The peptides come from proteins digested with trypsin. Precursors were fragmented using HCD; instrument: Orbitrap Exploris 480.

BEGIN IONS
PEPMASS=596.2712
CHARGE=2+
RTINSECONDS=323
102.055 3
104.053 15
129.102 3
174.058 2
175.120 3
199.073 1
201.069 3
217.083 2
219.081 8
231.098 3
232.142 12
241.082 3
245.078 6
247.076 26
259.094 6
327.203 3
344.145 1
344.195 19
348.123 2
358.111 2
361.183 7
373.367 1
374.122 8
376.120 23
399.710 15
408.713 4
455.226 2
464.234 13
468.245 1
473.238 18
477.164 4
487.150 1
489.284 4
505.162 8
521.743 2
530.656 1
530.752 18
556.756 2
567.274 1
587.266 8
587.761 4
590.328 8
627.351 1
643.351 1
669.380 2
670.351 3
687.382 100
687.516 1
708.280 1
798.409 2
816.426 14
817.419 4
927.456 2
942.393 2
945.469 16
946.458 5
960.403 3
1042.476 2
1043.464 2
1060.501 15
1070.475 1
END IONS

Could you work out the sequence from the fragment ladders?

The precursor ion at m/z 596.2712 carries charge 2+, so its neutral mass is 1190.528 Da.

y ladder as read from the C-terminus, with water plus a proton (19.018) as the base:
y1 175.120: +156.102 = R
y2 232.142: +57.022 = G
y3 361.183: +129.041 = E
y4 489.284: +128.101 = K
y5 590.328: +101.044 = T
y6 687.382: +97.054 = P
y7 816.426: +129.044 = E
y8 945.469: +129.043 = E
y9 1060.501: +115.032 = D
From: last y ion; to: whole peptide (MH+); difference: 131.03 = M

b series | from N-terminus | start H+ (1.007):
b2 247.076: +246.069 = a gap that fits D + M (order open)
b3 376.120: +129.044 = E
b4 505.162: +129.042 = E
b ion 960.403: +455.241 = a gap (residues unknown)
Between the last b ion and the whole peptide (MH+ - H2O): 213.12 = a gap that fits G + R, or N + V (order open)

The peptide comes out as MDEEPTKEGR, calculated mass 1190.524 Da.

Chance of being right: 99%
Marked peaks: 175.120 y1, 232.142 y2, 361.183 y3, 489.284 y4, 590.328 y5, 687.382 y6, 344.195 y6^2, 816.426 y7, 408.713 y7^2, 945.469 y8, 473.238 y8^2, 1060.501 y9, 530.752 y9^2, 247.076 b2, 376.120 b3, 505.162 b4, 960.403 b8, 670.351 y6-17, 798.409 y7-18, 399.710 y7-18^2, 927.456 y8-18, 464.234 y8-18^2, 1042.476 y9-18, 1043.464 y9-17, 521.743 y9-18^2, 358.111 b3-18, 487.150 b4-18, 942.393 b8-18, 219.081 a2, 348.123 a3, 477.164 a4, 587.266 p-18^2, 587.761 p-17^2, 217.083 int DE-28, 231.098 int EE-28, 241.082 int EE-18, 245.078 int DE, 259.094 int EE, 327.203 int PTK, 374.122 int DEE, 102.055 E immonium, 104.053 M immonium